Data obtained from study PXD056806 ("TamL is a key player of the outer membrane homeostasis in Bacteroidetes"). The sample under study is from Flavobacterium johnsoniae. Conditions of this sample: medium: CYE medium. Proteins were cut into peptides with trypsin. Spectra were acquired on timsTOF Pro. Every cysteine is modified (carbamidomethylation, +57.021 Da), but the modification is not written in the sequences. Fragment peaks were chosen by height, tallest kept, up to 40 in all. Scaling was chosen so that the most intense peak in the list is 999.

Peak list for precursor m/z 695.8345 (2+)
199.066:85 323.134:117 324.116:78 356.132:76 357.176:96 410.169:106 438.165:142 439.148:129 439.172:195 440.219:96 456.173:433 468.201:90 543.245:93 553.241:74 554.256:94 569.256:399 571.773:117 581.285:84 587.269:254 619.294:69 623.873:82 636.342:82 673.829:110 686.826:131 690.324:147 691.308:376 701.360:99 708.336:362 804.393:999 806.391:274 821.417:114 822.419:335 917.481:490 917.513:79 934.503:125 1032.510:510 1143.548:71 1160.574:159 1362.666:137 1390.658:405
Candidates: unassigned
Neutral mass: 1389.654 Da